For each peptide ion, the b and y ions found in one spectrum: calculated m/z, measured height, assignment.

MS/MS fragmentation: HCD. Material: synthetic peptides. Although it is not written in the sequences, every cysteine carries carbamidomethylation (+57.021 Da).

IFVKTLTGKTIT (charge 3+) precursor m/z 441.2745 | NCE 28
120.066	20	y1
261.160	25	b2
310.684	4	y6++
334.197	2	y3
351.731	1	b6++
360.228	2	b3
462.292	3	y4
481.798	37	y9++
488.323	1	b4
519.314	22	y5
531.332	76	y10++
545.337	25	b10++
589.371	8	b5
601.879	2	b11++
604.866	100	y11++
620.361	23	y6
702.455	2	b6
733.445	10	y7
803.503	1	b7
834.493	25	y8
962.588	8	y9
1089.667	2	b10

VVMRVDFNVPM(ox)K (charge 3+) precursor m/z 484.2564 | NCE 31
147.113	11	y1
196.104	1	y3++
199.144	18	b2
243.646	1	b4++
294.148	10	y2
350.694	1	b6++
391.201	100	y3
481.250	1	b8++
486.286	3	b4
490.269	7	y4
530.784	1	b9++
561.292	2	y9++
585.354	1	b5
604.312	6	y5
626.812	56	y10++
676.347	31	y11++
700.381	20	b6
751.381	3	y6
847.449	11	b7
866.408	1	y7
961.492	41	b8
965.476	1	y8
1060.561	2	b9

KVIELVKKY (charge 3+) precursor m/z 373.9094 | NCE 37
182.081	16	y1
219.639	1	y3++
228.171	53	b2
269.173	5	y4++
310.176	100	y2
325.715	3	y5++
341.255	22	b3
390.237	3	y6++
438.271	69	y3
446.779	4	y7++
470.297	12	b4
537.340	19	y4
583.381	3	b5
650.424	11	y5
779.466	20	y6
892.550	3	y7

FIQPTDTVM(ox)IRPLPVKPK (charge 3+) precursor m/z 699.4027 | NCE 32
147.113	15	y1
244.166	100	y2
261.160	32	b2
372.261	10	y3
389.218	21	b3
568.382	8	y5
597.873	8	y10++
647.407	6	y11++
697.931	18	y12++
755.445	9	y13++
778.519	5	y7
805.969	12	y14++
854.495	93	y15++
918.524	8	y16++

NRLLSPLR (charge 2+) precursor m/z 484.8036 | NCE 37
175.119	100	y1
271.151	15	b2
288.203	3	y2
292.679	5	b5++
341.206	6	b6++
384.235	6	b3
385.256	19	y3
427.782	21	y7++
472.288	38	y4
497.319	13	b4
584.352	56	b5
585.372	61	y5
681.404	5	b6
698.456	57	y6
794.488	19	b7

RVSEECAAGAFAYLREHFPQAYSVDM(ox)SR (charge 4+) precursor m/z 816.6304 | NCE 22
175.119	2	y1
409.186	7	y3
416.685	4	b7++
452.203	2	b8++
480.714	5	b9++
516.232	9	b10++
585.266	100	y10++
589.767	4	b11++
623.282	5	y5
649.976	13	b17+++
658.801	19	y11++
698.999	27	b18+++
706.817	2	b13++
710.314	13	y6
731.350	3	b19+++
745.021	2	y18+++
768.700	4	y19+++
774.036	19	b20+++
787.708	4	y20+++
797.715	37	b21+++
869.902	3	y14++
873.377	13	y7
881.080	8	b23+++
905.931	2	b16++
926.444	8	y15++
931.423	4	y24+++
944.414	9	y8
952.445	7	b25+++
974.460	21	b17++
1007.976	5	y16++
1031.458	7	b10
1043.494	10	y17++
1047.994	62	b18++
1169.526	12	y10
1181.058	3	y20++
1216.576	3	y21++

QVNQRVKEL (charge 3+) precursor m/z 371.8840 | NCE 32
132.102	100	y1
228.134	3	b2
261.145	5	y2
322.708	10	y5++
342.177	7	b3
386.737	16	y6++
389.239	19	y3
427.254	15	b7++
443.759	48	y7++
488.308	6	y4
491.775	83	b8++
493.293	7	y8++
644.409	21	y5
725.405	27	b6
772.468	14	y6
886.510	13	y7

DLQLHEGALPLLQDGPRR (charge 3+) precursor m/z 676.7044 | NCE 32
175.119	18	y1
229.118	19	b2
243.151	84	y4++
357.177	41	b3
470.261	7	b4
485.294	29	y4
526.304	9	y9++
537.783	2	b10++
582.846	2	y10++
600.321	2	y5
607.320	12	b5
618.365	5	y11++
646.875	62	y12++
711.397	68	y13++
728.380	4	y6
736.362	14	b6
779.926	100	y14++
836.468	47	y15++
841.464	4	y7
849.446	3	b16++
864.421	7	b8
900.497	10	y16++
927.497	2	b17++
977.505	8	b9
1074.558	6	b10
1187.642	5	b11
1543.812	6	b14

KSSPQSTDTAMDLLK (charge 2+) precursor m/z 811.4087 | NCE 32
147.113	83	y1
216.134	15	b2
260.197	71	y2
303.166	38	b3
373.281	40	y3
466.720	7	b9++
488.308	19	y4
502.238	7	b10++
528.278	18	b5
615.310	9	b6
619.348	18	y5
625.272	40	b12++
660.329	75	y12++
681.814	10	b13++
690.385	12	y6
703.845	28	y13++
716.357	6	b7
738.356	3	b14++
747.361	3	y14++
791.433	35	y7
831.384	32	b8
906.460	18	y8
932.432	11	b9
1003.469	35	b10
1007.508	27	y9
1094.540	64	y10
1134.510	14	b11
1222.598	13	y11
1249.536	100	b12
1319.651	86	y12
1362.621	46	b13
1406.683	18	y13
1475.705	29	b14
1493.715	33	y14

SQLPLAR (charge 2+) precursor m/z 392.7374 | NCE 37
175.119	33	y1
216.098	69	b2
228.650	8	y4++
246.156	8	y2
329.182	2	b3
359.240	10	y3
456.293	100	y4
569.377	37	y5
697.436	1	y6

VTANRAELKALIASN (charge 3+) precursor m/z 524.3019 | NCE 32
133.061	100	y1
201.123	22	b2
220.093	44	y2
272.160	1	b3
291.130	5	y3
386.203	3	b4
404.214	2	y4
428.238	1	b8++
492.285	7	b9++
517.298	2	y5
527.804	23	b10++
584.346	21	b11++
588.335	3	y6
613.342	4	b6
640.888	11	b12++
650.373	2	y12++
676.406	4	b13++
685.891	24	y13++
716.430	2	y7
719.922	4	b14++
736.415	25	y14++
742.384	19	b7
829.514	1	y8
855.468	27	b8
983.563	5	b9
1054.600	5	b10
1167.684	1	b11

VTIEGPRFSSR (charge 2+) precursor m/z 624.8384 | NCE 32
175.119	46	y1
201.123	27	b2
375.206	5	y6++
403.717	100	y7++
496.251	9	y4
524.780	6	y9++
575.304	16	y10++
1074.558	10	b10

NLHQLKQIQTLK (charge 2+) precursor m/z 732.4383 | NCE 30
147.113	16	y1
228.134	9	b2
260.197	3	y2
361.245	19	y3
365.193	33	b3
489.303	13	y4
493.252	25	b4
552.320	3	b9++
602.387	11	y5
602.844	5	b10++
606.336	21	b5
618.875	100	y10++
659.385	9	b11++
675.417	4	y11++
730.446	13	y6
734.431	5	b6
858.541	26	y7
862.489	5	b7
971.625	33	y8
975.573	10	b8
1099.683	33	y9
1103.632	12	b9
1204.680	3	b10
1236.742	12	y10